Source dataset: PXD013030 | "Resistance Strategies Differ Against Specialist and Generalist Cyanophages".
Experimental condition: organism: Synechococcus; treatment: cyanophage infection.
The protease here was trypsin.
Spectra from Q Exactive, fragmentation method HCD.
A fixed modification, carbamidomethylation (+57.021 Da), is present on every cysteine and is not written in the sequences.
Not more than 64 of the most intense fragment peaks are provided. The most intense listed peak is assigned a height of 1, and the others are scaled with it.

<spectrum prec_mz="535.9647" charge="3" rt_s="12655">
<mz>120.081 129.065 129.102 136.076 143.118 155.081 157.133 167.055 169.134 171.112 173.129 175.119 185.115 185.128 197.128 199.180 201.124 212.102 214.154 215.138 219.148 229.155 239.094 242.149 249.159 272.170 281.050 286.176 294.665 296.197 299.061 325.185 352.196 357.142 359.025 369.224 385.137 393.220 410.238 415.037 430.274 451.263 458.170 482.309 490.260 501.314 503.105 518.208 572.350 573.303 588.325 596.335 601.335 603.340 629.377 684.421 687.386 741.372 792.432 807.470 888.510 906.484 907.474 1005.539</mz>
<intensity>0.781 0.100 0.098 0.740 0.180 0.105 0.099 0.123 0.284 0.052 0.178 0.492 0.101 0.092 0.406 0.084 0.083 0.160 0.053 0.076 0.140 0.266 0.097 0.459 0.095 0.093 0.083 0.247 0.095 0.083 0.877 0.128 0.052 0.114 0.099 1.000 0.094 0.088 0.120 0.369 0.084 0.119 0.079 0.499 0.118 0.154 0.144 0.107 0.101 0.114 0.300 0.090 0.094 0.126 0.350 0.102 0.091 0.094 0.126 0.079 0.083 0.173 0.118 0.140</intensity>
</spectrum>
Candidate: GALYPVVNYFIPPR
Confidence: secure
Theoretical neutral mass: 1604.8715 Da
Precursor error: +0.5 ppm
Share of listed intensity explained: 52%
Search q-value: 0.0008
Measured neutral mass: 1604.872 Da
Order taken from the database: G1-A2, Y4-V6
Fragment annotation:
369.22	y3
120.08	imm. F
136.08	imm. Y
482.31	y4
175.12	y1
242.15	b3
197.13	internal-PV
629.38	y5
169.13	internal-PV-28
906.48	y7
1005.54	y8
792.43	y6
410.24	internal-PVVN
573.30	internal-PVVNY
185.12	y3(2+)
129.07	b2
157.13	internal-AL-28
601.34	b6
272.17	y2
185.13	internal-AL
296.20	internal-PVV
214.15	a3
352.20	y3-17